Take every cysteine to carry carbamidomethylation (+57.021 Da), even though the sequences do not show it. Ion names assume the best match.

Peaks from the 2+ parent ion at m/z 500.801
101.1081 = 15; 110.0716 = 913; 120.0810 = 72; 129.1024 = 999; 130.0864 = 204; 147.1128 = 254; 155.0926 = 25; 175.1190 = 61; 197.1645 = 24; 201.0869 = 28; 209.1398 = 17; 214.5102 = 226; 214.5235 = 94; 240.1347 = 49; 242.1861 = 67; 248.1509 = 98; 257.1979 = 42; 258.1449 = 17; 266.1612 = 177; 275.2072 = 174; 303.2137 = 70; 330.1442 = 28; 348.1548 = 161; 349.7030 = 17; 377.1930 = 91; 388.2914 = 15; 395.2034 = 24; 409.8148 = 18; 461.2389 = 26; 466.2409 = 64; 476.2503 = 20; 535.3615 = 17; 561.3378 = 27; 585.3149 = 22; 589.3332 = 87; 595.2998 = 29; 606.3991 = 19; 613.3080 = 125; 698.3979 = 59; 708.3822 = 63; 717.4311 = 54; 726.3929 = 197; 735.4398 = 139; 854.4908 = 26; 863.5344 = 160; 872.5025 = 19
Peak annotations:
y1: 147.11
y2: 275.21
y3: 388.29
y4: 535.36
y5: 606.40
y6: 735.44
y7: 863.53
b2: 266.16
b3: 395.20
b4: 466.24
b5: 613.31
b6: 726.39
b7: 854.49
y1-18: 129.10
y1-17: 130.09
y2-18: 257.20
y6-18: 717.43
b2-18: 248.15
b3-18: 377.19
b5-18: 595.30
b6-18: 708.38
a5: 585.31
a6: 698.40
int(EA): 201.09
int(KE-18): 240.13
int(LK): 242.19
int(KE): 258.14
int(EAF-18): 330.14
int(EAF): 348.15
int(EAFL): 461.24
int(KEAF): 476.25
K immonium: 101.11
H immonium: 110.07
F immonium: 120.08
Best match: HKEAFLKK - 99%
Chemical formula: C47H77N13O11; Explained intensity: 87%; Cleavages seen: 7 of 7; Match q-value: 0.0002; Measured neutral mass: 999.587 Da; Residues the ladder does not order: none

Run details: Conditions of this sample: material: SDS-PAGE gel band of immunoprecipitate; treatment: immunoprecipitation with monoclonal antibody; extract: antibody pull-down, in-gel digest. Enzyme: trypsin. Which fragmentation method? HCD.